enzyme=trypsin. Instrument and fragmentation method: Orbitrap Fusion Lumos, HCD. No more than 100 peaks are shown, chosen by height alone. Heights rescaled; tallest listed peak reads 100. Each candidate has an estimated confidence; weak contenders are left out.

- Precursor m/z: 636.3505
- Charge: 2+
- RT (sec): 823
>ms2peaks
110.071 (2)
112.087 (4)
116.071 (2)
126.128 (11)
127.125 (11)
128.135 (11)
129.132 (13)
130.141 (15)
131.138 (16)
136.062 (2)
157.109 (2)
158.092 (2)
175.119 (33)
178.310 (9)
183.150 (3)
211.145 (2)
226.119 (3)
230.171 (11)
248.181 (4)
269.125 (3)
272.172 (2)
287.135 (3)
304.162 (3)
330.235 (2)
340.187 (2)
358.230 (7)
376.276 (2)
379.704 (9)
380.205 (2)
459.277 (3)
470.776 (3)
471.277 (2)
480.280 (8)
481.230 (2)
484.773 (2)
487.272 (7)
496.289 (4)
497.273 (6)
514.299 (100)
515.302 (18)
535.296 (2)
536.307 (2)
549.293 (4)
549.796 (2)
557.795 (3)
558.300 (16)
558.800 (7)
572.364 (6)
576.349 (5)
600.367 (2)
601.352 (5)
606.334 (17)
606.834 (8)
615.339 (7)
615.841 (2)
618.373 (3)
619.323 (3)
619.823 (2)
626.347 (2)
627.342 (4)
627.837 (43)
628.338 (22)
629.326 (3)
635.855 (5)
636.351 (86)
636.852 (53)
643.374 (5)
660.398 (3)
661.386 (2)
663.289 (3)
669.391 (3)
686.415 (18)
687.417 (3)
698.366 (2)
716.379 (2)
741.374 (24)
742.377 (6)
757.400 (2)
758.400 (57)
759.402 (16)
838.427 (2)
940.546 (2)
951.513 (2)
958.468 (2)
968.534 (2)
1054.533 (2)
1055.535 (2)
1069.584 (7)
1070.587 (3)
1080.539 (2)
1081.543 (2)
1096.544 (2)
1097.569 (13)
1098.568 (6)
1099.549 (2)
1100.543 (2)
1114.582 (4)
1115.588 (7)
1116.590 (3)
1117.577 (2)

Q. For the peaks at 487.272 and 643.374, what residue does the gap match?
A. It works out to 156.102, which fits arginine (R) (residue mass 156.101).

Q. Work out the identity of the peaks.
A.
- y1+ +R, 175.119
- y2+ +E, 304.162
- y4+ +PI, 514.299
- y5+ +D, 629.326
- b1+ +[+229.1629]-Q, 358.230
- b2+ +E, 487.272
- b3+ +R, 643.374
- b4+ +D, 758.400
- b4++, 379.704
- b6+ +PI, 968.534
- b6++, 484.773
- b7++ +E, 549.293
- y1-H2O+, 157.109
- y1-NH3+, 158.092
- y2-NH3+, 287.135
- y4-H2O+, 496.289
- y4-NH3+, 497.273
- b3-NH3+, 626.347
- b4-NH3+, 741.374
- b5-NH3+, 838.427
- b6-NH3+, 951.513
- a1+, 330.235
- a2+, 459.277
- a6+, 940.546
- parent-H2O++, 627.342
- parent-NH3++, 627.837
- parent++, 636.351
- internal-PI-CO, 183.150
- internal-PI, 211.145
- internal-PIE, 340.187
- imm. R-NH3, 112.087
- tag ion, 230.171
- reporter, 126.128
- reporter, 127.125
- reporter, 128.135
- reporter, 129.132
- reporter, 130.141
- reporter, 131.138
- b4++ M+1, 380.205
- y4+ M+1, 515.302
- b7++ M+1, 549.796
- parent-NH3++ M+1, 628.338
- parent++ M+1, 636.852
- b4-NH3+ M+1, 742.377
- b4+ M+1, 759.402

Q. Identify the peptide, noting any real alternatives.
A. [+229.1629]-QERDPIER, probability 0.99

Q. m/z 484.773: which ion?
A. The peak at m/z 484.773 is assigned to b6++, which represents the first 6 residues (QERDPI), charge 2+.

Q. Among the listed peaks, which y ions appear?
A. y1, y2, y4 and y5.

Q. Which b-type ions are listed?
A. b1, b2, b3, b4, b6 and b7.